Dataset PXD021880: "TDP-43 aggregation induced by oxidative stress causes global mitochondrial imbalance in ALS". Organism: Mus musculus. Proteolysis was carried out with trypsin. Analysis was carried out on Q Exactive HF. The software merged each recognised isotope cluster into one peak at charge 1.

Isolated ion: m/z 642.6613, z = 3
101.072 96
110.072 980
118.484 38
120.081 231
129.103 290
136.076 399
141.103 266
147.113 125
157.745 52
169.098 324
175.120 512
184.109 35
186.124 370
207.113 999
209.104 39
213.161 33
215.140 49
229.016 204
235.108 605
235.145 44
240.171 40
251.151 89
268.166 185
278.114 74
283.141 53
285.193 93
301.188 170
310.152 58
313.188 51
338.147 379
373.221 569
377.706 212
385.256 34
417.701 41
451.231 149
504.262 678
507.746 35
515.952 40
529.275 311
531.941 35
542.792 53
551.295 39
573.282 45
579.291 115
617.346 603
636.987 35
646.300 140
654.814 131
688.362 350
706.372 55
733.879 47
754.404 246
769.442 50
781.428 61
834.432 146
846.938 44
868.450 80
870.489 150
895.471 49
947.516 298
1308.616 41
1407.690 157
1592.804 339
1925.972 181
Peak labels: 110.072 = imm H; 120.081 = imm F; 136.076 = imm Y; 175.120 = y1; 207.113 = a2; 235.108 = b2; 251.151 = internal HL; 278.114 = internal YN; 285.193 = internal VK(+57.02); 373.221 = y3; 377.706 = y6^2; 504.262 = y4; 507.746 = y8-NH3^2; 573.282 = y9^2; 617.346 = y5; 636.987 = precursor-NH3^3; 646.300 = y10-NH3^2; 654.814 = y10^2; 754.404 = y6; 781.428 = b6; 868.450 = y7; 895.471 = b7; 1308.616 = y10; 1407.690 = y11; 1592.804 = y12; 1925.972 = precursor
Matches:
#1 SFVK(+57.02)VYNYNHLMPTR | 90%
Monoisotopic mass: 1924.9618 Da
Precursor mass error: +0.1 ppm
Intensity explained: 61%
Observed mass: 1924.962 Da
Stretches of unproven order: S1-F2, P13-T14